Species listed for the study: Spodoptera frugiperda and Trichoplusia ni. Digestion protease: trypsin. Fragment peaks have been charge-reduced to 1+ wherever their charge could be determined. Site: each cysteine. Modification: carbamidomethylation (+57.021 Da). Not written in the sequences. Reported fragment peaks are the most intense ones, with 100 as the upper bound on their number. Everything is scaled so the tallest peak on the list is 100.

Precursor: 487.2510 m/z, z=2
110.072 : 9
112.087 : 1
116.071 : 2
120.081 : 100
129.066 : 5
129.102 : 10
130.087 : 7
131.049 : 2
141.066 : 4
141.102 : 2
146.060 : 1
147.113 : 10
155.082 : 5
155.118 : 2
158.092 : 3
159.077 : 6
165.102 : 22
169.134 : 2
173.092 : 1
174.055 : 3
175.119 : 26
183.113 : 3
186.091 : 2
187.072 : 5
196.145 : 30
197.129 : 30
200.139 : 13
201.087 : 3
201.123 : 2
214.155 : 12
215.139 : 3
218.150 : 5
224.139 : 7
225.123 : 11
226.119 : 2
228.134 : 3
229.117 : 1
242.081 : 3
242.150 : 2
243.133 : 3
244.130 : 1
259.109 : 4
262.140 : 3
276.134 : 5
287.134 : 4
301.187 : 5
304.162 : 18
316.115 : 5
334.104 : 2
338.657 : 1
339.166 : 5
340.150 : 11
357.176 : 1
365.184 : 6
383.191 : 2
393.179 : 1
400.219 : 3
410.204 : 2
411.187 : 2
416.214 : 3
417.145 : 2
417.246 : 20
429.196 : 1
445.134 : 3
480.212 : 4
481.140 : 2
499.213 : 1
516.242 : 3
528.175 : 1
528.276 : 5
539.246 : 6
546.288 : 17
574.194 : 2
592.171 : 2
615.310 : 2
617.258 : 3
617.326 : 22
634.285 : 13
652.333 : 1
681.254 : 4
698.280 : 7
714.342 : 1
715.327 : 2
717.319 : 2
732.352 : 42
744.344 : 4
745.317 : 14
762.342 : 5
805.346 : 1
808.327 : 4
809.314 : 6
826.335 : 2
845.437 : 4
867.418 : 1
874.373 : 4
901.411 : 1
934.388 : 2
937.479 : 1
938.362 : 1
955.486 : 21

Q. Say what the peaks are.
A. y1 +R = 175.12 | y2 +E = 304.16 | y3 +L = 417.25 | y4 +E = 546.29 | y5 +A = 617.33 | y6 +D = 732.35 | y7 +L = 845.44 | b2 +QL = 242.15 | b3 +D = 357.18 | y1-NH3 = 158.09 | y2-NH3 = 287.13 | y3-NH3 = 400.22 | y4-H2O = 528.28 | y6-H2O = 714.34 | y6-NH3 = 715.33 | b2-H2O = 224.14 | b2-NH3 = 225.12 | b3-H2O = 339.17 | b3-NH3 = 340.15 | b4-H2O = 410.20 | b4-NH3 = 411.19 | b5-H2O = 539.25 | b6-H2O = 652.33 | a2 = 214.16 | int(DAE) = 316.12 | int(LDAE) = 429.20 | imm R-NH3 = 112.09

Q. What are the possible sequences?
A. QLDAELER, confident, 99%

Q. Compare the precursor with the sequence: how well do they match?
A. Theoretical m/z 487.2511; mass error -0.2 ppm.